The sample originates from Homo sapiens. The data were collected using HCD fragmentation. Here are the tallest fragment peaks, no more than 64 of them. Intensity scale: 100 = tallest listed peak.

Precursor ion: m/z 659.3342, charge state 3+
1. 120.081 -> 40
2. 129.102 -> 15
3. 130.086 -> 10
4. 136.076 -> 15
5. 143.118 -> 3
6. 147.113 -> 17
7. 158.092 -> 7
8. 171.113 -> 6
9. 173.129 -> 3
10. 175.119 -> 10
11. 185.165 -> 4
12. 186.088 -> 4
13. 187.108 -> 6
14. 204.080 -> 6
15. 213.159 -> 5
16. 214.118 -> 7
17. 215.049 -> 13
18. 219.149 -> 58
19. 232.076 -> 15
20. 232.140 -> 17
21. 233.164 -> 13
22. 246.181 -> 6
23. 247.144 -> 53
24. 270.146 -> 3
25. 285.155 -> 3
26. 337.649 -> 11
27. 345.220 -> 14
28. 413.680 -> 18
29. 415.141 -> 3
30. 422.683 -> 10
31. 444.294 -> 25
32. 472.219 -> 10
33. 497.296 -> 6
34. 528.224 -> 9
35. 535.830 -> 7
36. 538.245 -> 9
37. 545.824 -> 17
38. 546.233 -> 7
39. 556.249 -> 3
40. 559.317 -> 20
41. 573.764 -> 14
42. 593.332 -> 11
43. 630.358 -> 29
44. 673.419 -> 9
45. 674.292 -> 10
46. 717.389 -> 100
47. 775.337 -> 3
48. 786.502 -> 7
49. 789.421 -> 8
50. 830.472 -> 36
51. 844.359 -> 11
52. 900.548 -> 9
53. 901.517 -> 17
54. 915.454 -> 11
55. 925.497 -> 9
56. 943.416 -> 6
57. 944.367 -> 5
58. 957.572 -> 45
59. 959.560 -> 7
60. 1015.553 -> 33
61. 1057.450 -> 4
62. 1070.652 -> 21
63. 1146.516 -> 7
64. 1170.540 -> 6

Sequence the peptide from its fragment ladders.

Precursor m/z 659.3342, charge 3+, neutral mass 1974.981 Da.

Stepping through the y ions from the C-terminus, beginning from water plus a proton (19.018):
y1 175.119: +156.101 = R
y2 232.140: +57.021 = G
y3 345.220: +113.080 = L/I
y4 444.294: +99.074 = V
y5 559.317: +115.023 = D
y6 630.358: +71.041 = A
y7 717.389: +87.031 = S
y8 830.472: +113.083 = L/I
y9 901.517: +71.045 = A
y10 1015.553: +114.036 = N
From the final y ion to the whole peptide (MH+): 960.44 = a stretch that the mass alone does not identify

b ladder (N-terminus first), start = proton (1.007):
b2 232.076: +231.069 = a gap that fits A + C(+57.02) (order open)
b 546.233: +314.157 = a gap that fits K + W, or Q + W (order open)
b 674.292: +128.059 = Q
b 775.337: +101.045 = T
b 1146.516: +371.179 = a stretch that the mass alone does not identify

Given the precursor mass, the b ion at 775.337 and the y ion at 1015.553 break bonds that are 186.11 apart: a gap that fits S + V (order open)

What the steps support is [231.069][314.157]QT[186.11]NALSADVLGR; they leave the rest open. L = Leu or Ile.

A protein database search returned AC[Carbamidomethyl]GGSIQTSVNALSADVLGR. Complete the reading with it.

Gap 231.069 -> AC[Carbamidomethyl] (231.068)
Gap 314.157 -> GGSI (314.159)
Gap 186.11 -> SV (186.100)
Whole peptide: calculated 1974.979 Da, measured 1974.981.

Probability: 99%
Ion assignments: 717.389 -> y7, 830.472 -> y8, 1015.553 -> y10, 630.358 -> y6, 444.294 -> y4, 559.317 -> y5, 901.517 -> y9, 232.140 -> y2, 232.076 -> b2, 345.220 -> y3, 844.359 -> b9-H2O, 175.119 -> y1, 674.292 -> b7, 528.224 -> b6-H2O, 214.118 -> int VN, 546.233 -> b6, 1146.516 -> b12, 158.092 -> y1-NH3, 204.080 -> a2, 187.108 -> int SV, 171.113 -> int LG, 213.159 -> int VL, 185.165 -> int VL-CO, 186.088 -> int NA, 285.155 -> int VNA, 143.118 -> int LG-CO, 775.337 -> b8, 415.141 -> b5-H2O